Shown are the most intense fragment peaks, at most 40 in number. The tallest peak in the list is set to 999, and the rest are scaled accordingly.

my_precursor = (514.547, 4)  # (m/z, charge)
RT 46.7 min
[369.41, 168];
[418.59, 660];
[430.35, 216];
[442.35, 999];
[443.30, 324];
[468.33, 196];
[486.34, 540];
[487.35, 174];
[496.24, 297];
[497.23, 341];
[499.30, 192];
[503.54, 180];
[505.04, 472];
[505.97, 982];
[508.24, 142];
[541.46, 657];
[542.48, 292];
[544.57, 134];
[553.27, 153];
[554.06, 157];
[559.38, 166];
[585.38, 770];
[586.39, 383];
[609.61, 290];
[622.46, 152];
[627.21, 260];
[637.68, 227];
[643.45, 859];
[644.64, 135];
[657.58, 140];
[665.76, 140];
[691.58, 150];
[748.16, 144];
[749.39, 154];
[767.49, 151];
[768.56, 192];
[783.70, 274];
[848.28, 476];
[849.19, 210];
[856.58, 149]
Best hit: KTMEALEFHTVPLKVLAK (prob. 0.99)
Molecular formula: C95H159N23O25S
Share of listed intensity explained: 33%
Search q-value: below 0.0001
Species: Rattus norvegicus
Order not shown by the fragments: H9-V11, P12-L13, V15-K18
Assignments:
* 430.35 = y(4)+
* 768.56 = y(7)+
* 553.27 = y(10)++
* 369.41 = y(10)+++
* 627.21 = y(11)++
* 418.59 = y(11)+++
* 691.58 = y(12)++
* 748.16 = y(13)++
* 783.70 = y(14)++
* 848.28 = y(15)++
* 609.61 = y(16)+++
* 643.45 = y(17)+++
* 749.39 = b(13)++
* 544.57 = b(9)++ or y(10)-H2O++

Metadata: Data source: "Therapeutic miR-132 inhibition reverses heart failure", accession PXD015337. In terms of species, the sample is from Rattus norvegicus. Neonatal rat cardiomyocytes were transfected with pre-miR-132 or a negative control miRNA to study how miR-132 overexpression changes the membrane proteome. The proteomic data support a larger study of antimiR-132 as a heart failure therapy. The sample: material: neonatal rat cardiomyocytes, membrane protein fraction. The proteins were cleaved with trypsin. Instrument: Orbitrap Fusion Lumos. Fragment tolerance: 0.5 m/z.